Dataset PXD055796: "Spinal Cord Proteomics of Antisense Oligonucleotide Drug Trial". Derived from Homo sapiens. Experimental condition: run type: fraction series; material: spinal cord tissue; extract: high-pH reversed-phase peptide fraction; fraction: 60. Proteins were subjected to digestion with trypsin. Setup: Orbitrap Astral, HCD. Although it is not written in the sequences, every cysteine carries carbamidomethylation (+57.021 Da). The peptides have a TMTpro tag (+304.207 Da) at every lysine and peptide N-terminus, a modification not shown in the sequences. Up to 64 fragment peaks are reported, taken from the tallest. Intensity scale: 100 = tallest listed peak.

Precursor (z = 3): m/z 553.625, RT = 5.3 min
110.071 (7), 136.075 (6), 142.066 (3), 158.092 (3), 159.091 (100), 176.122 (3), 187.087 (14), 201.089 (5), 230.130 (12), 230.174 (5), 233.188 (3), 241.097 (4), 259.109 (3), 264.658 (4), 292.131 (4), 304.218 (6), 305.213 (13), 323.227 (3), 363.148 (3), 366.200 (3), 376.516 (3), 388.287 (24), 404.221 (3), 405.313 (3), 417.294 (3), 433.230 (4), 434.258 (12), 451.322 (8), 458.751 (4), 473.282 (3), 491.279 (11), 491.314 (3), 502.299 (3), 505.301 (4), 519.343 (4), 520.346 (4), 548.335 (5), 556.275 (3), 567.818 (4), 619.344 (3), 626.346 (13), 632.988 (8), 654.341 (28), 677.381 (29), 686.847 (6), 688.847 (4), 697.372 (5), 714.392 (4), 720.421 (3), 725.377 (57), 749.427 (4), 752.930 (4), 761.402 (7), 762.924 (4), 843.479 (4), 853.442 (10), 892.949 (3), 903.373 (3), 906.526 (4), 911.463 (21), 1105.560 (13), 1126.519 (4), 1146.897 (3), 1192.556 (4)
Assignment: EGYAWAED[Dehydrated]K
Probability: 0.85
Modified residues: dehydration on D8 | Formula: C64[13C]14H113N13[15N]4O22 | Intensity explained: 57% | Backbone bonds with an ion: 8 of 8 | Protein: RNA-splicing ligase RtcB homolog (RTCB, Q9Y3I0) | Organism: Homo sapiens | Precursor neutral mass: 1657.853 Da | Residues whose order the peaks leave open: none
Peaks accounted for:
110.071 7 ?
136.075 6 Imm-Y
142.066 3 ?
158.092 3 ?
159.091 100 Imm-W
176.122 3 ?
187.087 14 ?
201.089 5 int(AE)
230.130 12 ?
230.174 5 ?
233.188 3 ?
241.097 4 ?
259.109 3 ?
264.658 4 ?
292.131 4 int(GYA)
304.218 6 ?
305.213 13 cleaved tag
323.227 3 ?
363.148 3 ?
366.200 3 y4-NH3²⁺
376.516 3 ?
388.287 24 ?
404.221 3 ?
405.313 3 ?
417.294 3 ?
433.230 4 ?
434.258 12 b1
451.322 8 y1
458.751 4 y5-H2O²⁺
473.282 3 ?
491.279 11 b2
491.314 3 ?
502.299 3 ?
505.301 4 ?
519.343 4 ?
520.346 4 ?
548.335 5 y2
556.275 3 ?
567.818 4 ?
619.344 3 ?
626.346 13 a3
632.988 8 ?
654.341 28 b3
677.381 29 y3
686.847 6 ?
688.847 4 ?
697.372 5 ?
714.392 4 ?
720.421 3 ?
725.377 57 b4
749.427 4 ?
752.930 4 ?
761.402 7 ?
762.924 4 ?
843.479 4 ?
853.442 10 ?
892.949 3 ?
903.373 3 ?
906.526 4 ?
911.463 21 b5
1105.560 13 ?
1126.519 4 ?
1146.897 3 ?
1192.556 4 ?